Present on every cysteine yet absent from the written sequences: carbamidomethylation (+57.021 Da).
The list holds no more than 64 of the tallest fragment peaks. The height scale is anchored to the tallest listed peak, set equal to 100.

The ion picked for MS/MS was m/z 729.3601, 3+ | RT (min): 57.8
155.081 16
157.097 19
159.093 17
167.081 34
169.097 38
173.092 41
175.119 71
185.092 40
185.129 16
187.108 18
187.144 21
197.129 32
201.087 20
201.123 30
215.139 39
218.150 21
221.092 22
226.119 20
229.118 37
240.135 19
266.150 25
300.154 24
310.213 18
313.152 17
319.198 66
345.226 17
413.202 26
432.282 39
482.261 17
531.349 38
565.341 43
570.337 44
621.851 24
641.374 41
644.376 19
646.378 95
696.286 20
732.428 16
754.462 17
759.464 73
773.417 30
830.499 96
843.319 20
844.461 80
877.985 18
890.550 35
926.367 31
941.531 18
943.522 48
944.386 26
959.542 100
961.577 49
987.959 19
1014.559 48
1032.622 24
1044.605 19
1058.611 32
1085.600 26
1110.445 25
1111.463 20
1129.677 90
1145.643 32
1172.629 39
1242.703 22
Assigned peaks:
  201.123 y2-NH3
  218.150 y2
  221.092 b2
  300.154 VEA internal
  319.198 y3
  413.202 PSVE internal
  432.282 y4
  531.349 y5
  621.851 y12 2+
  646.378 y6
  696.286 b6-H2O
  759.464 y7
  830.499 y8
  926.367 b8-H2O
  941.531 y9-H2O
  944.386 b8
  959.542 y9
  1058.611 y10
  1145.643 y11
  1242.703 y12
Proposed sequence: YGFCSVETPSVEALDVLTAK
Certainty: 0.99
Error: -1.3 ppm | Matched intensity: 38% | Protein match: Histidine--tRNA ligase (hisS, Q0RDU0) | Precursor neutral mass: 2185.058 Da | Stretches of unproven order: Y1-G2, F3-T8, A19-K20

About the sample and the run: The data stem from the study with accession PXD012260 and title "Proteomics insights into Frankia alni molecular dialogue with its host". Sample origin: Frankia alni ACN14a. Conditions of this sample: strain: ACN14a. Protein cleavage by trypsin. Data acquired on Q Exactive.